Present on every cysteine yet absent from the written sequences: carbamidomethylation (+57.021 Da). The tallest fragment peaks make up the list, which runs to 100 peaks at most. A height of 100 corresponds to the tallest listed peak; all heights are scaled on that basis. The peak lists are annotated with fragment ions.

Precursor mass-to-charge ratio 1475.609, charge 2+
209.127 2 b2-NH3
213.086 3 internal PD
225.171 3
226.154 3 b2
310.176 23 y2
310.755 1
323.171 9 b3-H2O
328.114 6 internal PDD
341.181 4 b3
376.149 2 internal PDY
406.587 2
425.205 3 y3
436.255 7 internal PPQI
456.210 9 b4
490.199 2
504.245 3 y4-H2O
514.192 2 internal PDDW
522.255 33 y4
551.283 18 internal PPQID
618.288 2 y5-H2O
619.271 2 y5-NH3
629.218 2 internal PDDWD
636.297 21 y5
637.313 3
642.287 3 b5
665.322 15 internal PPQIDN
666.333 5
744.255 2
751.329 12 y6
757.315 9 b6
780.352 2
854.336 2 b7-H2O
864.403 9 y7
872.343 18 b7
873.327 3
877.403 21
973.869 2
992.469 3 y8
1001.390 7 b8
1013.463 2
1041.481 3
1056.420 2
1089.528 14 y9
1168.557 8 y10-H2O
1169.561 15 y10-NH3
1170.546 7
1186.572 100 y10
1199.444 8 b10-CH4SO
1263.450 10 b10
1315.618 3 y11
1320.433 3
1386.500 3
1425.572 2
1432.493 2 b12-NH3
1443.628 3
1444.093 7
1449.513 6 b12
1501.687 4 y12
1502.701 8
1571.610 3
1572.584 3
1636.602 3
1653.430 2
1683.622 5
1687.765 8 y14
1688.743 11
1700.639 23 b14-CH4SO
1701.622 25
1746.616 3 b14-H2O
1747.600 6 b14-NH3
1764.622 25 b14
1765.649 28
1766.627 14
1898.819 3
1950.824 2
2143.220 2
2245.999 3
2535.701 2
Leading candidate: KPDDWDDEM[Oxidation]DGEWEPPQIDNPDYK
Chance of being right: 0.99
Also possible: nothing close
Modifications: oxidation on M9
Backbone bonds with an ion: 19 of 23
Species: Mytilus edulis
Measured neutral mass: 2949.203 Da

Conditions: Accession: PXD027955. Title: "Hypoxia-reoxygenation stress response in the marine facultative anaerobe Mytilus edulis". Biological source: Mytilus edulis. Proteins were cut into peptides with trypsin. Acquisition was done on Q Exactive.